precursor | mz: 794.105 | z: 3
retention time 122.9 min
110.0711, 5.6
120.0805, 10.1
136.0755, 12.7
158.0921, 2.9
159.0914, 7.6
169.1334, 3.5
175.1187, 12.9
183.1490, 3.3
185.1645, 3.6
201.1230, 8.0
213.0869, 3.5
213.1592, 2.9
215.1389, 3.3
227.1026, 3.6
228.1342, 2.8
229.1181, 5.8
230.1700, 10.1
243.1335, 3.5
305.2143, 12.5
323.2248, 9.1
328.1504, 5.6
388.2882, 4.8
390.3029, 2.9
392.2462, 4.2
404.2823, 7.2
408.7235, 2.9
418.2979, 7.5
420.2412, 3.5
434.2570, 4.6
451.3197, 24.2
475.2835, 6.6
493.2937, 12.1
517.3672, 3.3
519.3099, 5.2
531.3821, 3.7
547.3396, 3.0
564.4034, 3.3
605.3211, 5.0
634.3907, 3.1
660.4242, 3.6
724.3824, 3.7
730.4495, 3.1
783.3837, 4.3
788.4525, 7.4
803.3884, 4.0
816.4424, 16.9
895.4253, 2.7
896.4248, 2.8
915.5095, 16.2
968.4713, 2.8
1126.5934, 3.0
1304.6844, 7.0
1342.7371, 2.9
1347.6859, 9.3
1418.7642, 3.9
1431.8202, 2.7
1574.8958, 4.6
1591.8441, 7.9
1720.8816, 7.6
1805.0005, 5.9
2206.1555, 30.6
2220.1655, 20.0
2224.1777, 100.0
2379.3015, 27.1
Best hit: (tmtpro)-IIEENIPELLSLNLSSNR and a sodium ion in place of a proton (+21.982 Da), position not fixed by the fragments 40%
Measured neutral mass: 2379.293 Da
Peak identities:
* 175.1187 = y_1 +R
* 1591.8441 = y_14
* 1720.8816 = y_15 +E
* 418.2979 = b_1 +(tmtpro)-I
* 531.3821 = b_2 +I
* 660.4242 = b_3 +E
* 1805.0005 = b_13
* 158.0921 = y_1-NH3
* 1347.6859 = y_12-NH3
* 390.3029 = a_1
* 305.2143 = cleaved tag

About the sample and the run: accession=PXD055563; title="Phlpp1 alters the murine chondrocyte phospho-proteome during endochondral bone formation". The sample is from Mus musculus. Experimental condition: material: chondrocytes; extract: total protein (unenriched); fraction: 08. Digestion of the proteins employed trypsin. MS instrument: Orbitrap Fusion Lumos.